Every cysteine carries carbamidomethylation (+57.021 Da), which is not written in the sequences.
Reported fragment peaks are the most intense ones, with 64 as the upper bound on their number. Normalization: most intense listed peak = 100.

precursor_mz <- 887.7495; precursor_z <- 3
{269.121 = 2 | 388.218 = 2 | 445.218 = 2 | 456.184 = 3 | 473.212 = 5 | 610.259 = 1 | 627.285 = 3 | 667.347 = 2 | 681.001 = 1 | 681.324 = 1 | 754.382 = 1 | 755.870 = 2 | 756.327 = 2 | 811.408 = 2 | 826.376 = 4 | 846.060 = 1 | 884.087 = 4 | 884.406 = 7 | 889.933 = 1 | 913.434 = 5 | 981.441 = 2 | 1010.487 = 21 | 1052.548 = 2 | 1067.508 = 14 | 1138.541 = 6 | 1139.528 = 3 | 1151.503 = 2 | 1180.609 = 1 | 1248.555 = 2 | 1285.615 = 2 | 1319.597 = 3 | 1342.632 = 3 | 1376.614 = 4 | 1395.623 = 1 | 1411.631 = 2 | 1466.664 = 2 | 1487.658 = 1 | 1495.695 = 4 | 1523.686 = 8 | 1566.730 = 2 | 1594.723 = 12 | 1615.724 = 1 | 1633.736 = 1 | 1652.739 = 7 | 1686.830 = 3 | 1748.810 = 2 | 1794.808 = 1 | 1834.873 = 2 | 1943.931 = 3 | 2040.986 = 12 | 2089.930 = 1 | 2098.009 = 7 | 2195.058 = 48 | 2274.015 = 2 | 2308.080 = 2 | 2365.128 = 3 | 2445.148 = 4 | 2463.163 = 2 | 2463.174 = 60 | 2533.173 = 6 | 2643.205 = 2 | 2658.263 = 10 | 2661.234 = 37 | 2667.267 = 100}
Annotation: 388.218 -> y(4) | 913.434 -> y(10) | 1010.487 -> y(11) +P | 1067.508 -> y(12) +G | 1138.541 -> y(13) +A | 1285.615 -> y(14) +F | 1342.632 -> y(15) +G | 755.870 -> y(17) 2+ +PA | 1834.873 -> y(21) | 2533.173 -> y(28) | 627.285 -> b(7) | 756.327 -> b(8) +E | 981.441 -> b(11) +AGP | 1151.503 -> b(13) +P[+15.9949]G | 1248.555 -> b(14) +P | 1319.597 -> b(15) +A | 1376.614 -> b(16) +G | 1523.686 -> b(17) +F | 1594.723 -> b(18) +A | 826.376 -> b(19) 2+ +G | 1748.810 -> b(20) +P | 2274.015 -> b(26) | 610.259 -> b(7)-NH3 | 1633.736 -> b(19)-H2O | 1495.695 -> a(17) | 1566.730 -> a(18) | 2661.234 -> parent
Leading candidate: GAP[+15.9949]GDRGEAGPP[+15.9949]GPAGFAGPPGADGQP[+15.9949]GAK (confidence 0.35)
Measured neutral mass: 2660.227 Da

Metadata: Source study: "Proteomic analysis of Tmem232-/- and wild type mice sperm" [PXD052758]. The analysed material came from Mus musculus. Recorded for this sample: material: sperm from caudal epididymis; time: 8 weeks old; multiplexed genotypes: Tmem232 knockout and wild type. Protease used: trypsin. The measurements were made on timsTOF Pro. Processing: isotope clusters collapsed and converted to charge 1; other peaks left as measured.